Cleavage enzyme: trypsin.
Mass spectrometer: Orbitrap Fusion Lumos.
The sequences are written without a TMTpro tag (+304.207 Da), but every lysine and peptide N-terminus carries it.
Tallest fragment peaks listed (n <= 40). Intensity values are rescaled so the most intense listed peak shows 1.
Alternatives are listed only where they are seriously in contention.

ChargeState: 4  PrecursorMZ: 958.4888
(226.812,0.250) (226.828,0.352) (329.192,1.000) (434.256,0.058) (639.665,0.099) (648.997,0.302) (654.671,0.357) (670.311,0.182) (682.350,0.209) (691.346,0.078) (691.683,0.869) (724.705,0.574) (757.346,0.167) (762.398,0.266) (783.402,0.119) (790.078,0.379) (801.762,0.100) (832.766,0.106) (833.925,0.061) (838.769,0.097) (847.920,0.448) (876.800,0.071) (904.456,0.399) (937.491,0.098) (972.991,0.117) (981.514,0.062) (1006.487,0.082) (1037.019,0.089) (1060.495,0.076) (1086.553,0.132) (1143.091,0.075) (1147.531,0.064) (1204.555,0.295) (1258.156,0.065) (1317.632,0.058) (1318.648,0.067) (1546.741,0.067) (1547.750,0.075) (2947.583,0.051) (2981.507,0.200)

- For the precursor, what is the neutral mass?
  3829.926 Da, obtained as 4 × (m/z − 1.00728).

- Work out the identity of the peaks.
  y3 = 329.192, b1 = 434.256, b10+++ = 648.997, y6 = 670.311, b11+++ = 691.683, b12+++ = 724.705, y7 = 757.346, b13+++ = 762.398, b7++ = 783.402, b15+++ = 838.769, b8++ = 847.920, b9++ = 904.456, b10++ = 972.991, y24+++ = 981.514, b11++ = 1037.019, y10 = 1060.495, b12++ = 1086.553, b13++ = 1143.091, y11 = 1147.531, y12 = 1204.555, y13 = 1317.632, y15 = 1546.741, y15 isotope = 1547.750

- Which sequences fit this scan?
  EYYEKDEELHQVLTQIGSGVFSPEDPGR (99%)